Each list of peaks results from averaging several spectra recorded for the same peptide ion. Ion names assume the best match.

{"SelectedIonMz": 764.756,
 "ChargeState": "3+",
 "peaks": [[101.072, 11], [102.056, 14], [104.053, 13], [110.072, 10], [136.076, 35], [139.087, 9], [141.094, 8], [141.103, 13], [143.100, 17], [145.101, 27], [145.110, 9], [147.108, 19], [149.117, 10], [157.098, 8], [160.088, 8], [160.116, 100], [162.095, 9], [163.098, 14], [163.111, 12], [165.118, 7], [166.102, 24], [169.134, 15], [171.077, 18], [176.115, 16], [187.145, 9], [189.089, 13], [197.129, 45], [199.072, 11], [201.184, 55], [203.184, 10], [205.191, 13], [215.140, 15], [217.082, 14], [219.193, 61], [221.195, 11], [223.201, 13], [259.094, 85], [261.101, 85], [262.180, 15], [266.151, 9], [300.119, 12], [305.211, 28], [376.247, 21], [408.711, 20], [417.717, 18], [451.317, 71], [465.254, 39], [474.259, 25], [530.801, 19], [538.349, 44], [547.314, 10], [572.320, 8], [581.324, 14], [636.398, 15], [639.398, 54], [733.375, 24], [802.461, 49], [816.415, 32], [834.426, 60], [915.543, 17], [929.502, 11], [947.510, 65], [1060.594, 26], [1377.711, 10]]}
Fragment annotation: 451.32 y1 | 538.35 y2 | 639.40 y3 | 802.46 y4 | 915.54 y5 | 376.25 b1 | 547.31 b3 | 733.38 b5 | 834.43 b6 | 947.51 b7 | 1060.59 b8 | 1377.71 b11 | 816.42 b6-H2O | 929.50 b7-H2O | 102.06 imm E | 136.08 imm Y | 305.21 intact tag
Likeliest peptide: (itraq8)-AGNGETILTSELYTSK(itraq8) 0.99
Chemical formula: C86[13C]14H166N24[15N]2O34
Calculated mass: 2291.2470 Da
Explained intensity: 36%
Bonds covered: 11 of 15
Protein's organism: Escherichia coli
Order taken from the database: G2-N3, G4-E5, T9-E11

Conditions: The sample under study is from Escherichia coli. The method of fragmentation was HCD.